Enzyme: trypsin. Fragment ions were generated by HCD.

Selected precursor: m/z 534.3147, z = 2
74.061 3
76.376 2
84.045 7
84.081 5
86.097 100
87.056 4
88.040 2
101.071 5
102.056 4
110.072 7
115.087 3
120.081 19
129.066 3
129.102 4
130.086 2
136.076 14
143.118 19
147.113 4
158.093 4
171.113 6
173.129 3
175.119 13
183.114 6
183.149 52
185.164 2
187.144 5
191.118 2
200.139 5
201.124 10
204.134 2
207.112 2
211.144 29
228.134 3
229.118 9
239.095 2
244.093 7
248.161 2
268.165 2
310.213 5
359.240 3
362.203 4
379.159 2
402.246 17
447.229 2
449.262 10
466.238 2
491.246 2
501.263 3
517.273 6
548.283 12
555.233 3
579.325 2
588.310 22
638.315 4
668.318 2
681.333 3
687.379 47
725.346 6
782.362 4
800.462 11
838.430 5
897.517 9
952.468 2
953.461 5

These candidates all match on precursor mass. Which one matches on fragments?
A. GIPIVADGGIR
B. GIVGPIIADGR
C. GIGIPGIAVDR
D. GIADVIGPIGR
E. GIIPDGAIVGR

A

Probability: 0.99
Fragment annotation: immonium L/I 86.10; int IP-CO 183.15; y7 687.38; int IP 211.14; y6 588.31; a2 143.12; y4 402.25; y1 175.12; y8 800.46; y9^2 449.26; y9 897.52; int ADG 244.09; y5 517.27; b2 171.11; int PIV 310.21; y1-NH3 158.09; int GGI 228.13; immonium D 88.04; b3 268.17
Looks chimeric with: IGINIC[+57.0215]YGR/2 at m/z 533.28, with y4 555.23; y5 668.32; y6 782.36; y8 952.47